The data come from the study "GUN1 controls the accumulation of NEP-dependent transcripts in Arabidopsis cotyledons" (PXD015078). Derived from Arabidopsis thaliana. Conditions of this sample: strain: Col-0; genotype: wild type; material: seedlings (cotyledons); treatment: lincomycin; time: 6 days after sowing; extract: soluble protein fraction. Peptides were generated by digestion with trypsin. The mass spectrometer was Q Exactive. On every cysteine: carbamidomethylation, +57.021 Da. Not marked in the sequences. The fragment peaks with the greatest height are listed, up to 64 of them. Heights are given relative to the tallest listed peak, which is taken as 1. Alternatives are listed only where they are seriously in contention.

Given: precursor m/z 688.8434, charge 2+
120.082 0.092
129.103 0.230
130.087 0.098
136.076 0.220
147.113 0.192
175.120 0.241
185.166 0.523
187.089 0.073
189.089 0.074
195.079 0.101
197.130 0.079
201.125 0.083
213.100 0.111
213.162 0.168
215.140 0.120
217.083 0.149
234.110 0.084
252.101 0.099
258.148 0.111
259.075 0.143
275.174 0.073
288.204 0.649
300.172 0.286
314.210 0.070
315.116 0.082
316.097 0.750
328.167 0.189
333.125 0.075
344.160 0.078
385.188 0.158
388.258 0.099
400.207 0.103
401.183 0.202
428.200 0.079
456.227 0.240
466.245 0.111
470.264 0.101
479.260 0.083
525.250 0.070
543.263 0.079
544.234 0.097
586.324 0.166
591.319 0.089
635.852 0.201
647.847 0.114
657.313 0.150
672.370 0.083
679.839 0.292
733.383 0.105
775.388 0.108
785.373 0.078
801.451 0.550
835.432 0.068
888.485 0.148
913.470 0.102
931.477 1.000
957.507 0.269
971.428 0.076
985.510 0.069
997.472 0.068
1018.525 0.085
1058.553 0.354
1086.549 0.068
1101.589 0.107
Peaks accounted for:
y1	147.113
y2	275.174
y3	388.258
y6	733.383
y8	931.477
y8 2+	466.245
y10	1101.589
b3	333.125
b5	543.263
y1-H2O	129.103
y1-NH3	130.087
y2-NH3	258.148
y8-H2O	913.470
b2-NH3	259.075
b3-H2O	315.116
b3-NH3	316.097
b4-H2O	428.200
b5-H2O	525.250
b9-H2O	971.428
p-H2O 2+	679.839
internal-PTSEEL	657.313
Proposed sequence: QM(+15.99)GLPTSEELQK
How sure: firm, 99%
Modifications: oxidation on M2
Error: +5.0 ppm
Share of listed intensity explained: 37%
Stretches of unproven order: Q1-M2, S7-E9